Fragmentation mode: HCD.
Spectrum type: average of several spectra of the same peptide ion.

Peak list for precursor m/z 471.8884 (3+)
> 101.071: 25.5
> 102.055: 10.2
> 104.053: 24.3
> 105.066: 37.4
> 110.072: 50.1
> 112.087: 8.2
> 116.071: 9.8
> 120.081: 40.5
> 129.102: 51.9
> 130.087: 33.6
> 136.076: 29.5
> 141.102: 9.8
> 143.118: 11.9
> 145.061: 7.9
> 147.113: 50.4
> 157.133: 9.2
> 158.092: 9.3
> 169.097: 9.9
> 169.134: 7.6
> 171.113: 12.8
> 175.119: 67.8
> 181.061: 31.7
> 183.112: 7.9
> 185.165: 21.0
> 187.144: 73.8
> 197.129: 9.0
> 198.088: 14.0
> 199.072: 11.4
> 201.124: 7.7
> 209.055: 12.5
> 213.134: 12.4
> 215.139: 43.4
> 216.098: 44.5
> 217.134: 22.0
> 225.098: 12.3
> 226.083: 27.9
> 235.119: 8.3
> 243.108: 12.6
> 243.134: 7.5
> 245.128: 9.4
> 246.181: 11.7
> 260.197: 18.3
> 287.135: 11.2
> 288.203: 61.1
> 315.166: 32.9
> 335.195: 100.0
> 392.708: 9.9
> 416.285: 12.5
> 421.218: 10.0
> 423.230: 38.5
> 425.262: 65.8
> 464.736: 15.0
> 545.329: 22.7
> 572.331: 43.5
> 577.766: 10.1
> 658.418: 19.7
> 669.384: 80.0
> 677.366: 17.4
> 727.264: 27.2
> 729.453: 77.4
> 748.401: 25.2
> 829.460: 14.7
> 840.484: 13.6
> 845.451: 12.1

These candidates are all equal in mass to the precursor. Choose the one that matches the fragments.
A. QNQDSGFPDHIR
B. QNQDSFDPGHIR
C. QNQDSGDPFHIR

Best fit: C

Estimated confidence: 99%
Ions assigned:
| m/z | ion |
|---|---|
| 101.071 | a1 |
| 110.072 | Imm-H |
| 112.087 | Imm-R-NH3 |
| 120.081 | Imm-F |
| 145.061 | internal SG |
| 158.092 | y1-NH3 |
| 175.119 | y1 |
| 213.134 | y3++ |
| 217.134 | internal PF-CO |
| 225.098 | b2-H2O |
| 226.083 | b2-NH3 |
| 243.108 | b2 |
| 245.128 | internal PF |
| 288.203 | y2 |
| 335.195 | y5++ |
| 392.708 | y6++ |
| 421.218 | y7++ |
| 425.262 | y3 |
| 464.736 | y8++ |
| 572.331 | y4 |
| 577.766 | y10-NH3++ |
| 669.384 | y5 |
| 727.264 | b7-H2O |